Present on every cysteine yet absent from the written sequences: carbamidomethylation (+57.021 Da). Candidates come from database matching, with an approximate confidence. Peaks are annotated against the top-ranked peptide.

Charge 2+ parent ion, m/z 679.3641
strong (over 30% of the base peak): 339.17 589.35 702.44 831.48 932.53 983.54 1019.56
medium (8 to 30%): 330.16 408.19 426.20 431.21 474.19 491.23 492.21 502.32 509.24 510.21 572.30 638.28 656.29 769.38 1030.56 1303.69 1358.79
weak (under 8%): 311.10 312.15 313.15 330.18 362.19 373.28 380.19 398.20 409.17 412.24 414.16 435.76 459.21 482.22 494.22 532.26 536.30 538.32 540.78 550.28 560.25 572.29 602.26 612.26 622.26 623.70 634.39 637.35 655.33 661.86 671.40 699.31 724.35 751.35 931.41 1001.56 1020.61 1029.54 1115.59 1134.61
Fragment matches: 831.48 y7, 932.53 y8, 702.44 y6, 589.35 y5, 339.17 b3, 1019.56 y9, 509.24 b5-H2O, 426.20 b4, 638.28 b6-H2O, 769.38 b7, 408.19 b4-H2O, 330.16 internal EIS, 510.21 b5-NH3, 502.32 y4, 431.21 internal STEI, 656.29 b6, 373.28 y3, 751.35 b7-H2O, 409.17 b4-NH3, 459.21 internal EISE, 1115.59 y10-H2O, 1001.56 y9-H2O, 398.20 a4
Shortlist:
* [-17.0265]-QLNSTEISELIK (very high)
Calculated monoisotopic mass: 1356.7137 Da | Precursor mass error: -0.0 ppm | Intensity explained: 66% | Bonds covered: 7 of 11 | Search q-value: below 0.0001 | Protein match: ATP synthase subunit alpha (atpA, P0ABB2) | Organism: Escherichia coli | Neutral mass: 1356.714 Da | Stretches of unproven order: Q1-N3, L10-K12

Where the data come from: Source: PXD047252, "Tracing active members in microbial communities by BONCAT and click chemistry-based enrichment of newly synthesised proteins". The study's record names Saccharomyces cerevisiae and Escherichia coli str. K-12 substr. W3110. Sample conditions: extract: newly synthesised protein eluate (amino acid-blocked streptavidin beads). Cleavage enzyme: trypsin. The experiment used Bruker Daltonics timsTOF series as its mass spectrometer.